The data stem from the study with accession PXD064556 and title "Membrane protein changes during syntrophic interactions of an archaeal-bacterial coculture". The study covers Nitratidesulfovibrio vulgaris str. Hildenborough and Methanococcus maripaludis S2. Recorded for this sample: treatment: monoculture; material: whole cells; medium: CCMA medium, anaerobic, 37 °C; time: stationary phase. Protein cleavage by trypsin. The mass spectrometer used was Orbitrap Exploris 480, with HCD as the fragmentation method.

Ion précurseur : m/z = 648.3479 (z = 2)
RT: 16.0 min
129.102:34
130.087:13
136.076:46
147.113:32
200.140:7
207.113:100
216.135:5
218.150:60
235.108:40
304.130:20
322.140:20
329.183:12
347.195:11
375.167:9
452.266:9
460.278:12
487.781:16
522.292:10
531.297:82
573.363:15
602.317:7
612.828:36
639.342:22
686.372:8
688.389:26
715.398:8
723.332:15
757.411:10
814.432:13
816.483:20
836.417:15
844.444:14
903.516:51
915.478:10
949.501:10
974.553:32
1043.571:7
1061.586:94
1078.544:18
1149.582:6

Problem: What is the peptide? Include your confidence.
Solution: AYSASKDILEAK 0.99

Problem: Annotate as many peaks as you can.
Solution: 207.113 is a2 | 1061.586 is y10 | 531.297 is y10^2+ | 218.150 is y2 | 903.516 is y8 | 136.076 is immonium Y | 235.108 is b2 | 612.828 is y11^2+ | 129.102 is y1-18 | 974.553 is y9 | 147.113 is y1 | 688.389 is y6 | 639.342 is prec-18^2+ | 322.140 is b3 | 304.130 is b3-18 | 816.483 is y7 | 1078.544 is b10 | 487.781 is y9^2+ | 723.332 is b7 | 836.417 is b8 | 573.363 is y5 | 130.087 is y1-17 | 460.278 is y4 | 329.183 is y3-18 | 347.195 is y3 | 522.292 is y10-18^2+ | 949.501 is b9 | 375.167 is b4-18 | 452.266 is y8^2+ | 1043.571 is y10-18 | 200.140 is y2-18 | 1149.582 is b11 | 216.135 is int. SK

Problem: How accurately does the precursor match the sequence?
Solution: Theoretical m/z = 648.3457, thus error = +3.4 ppm.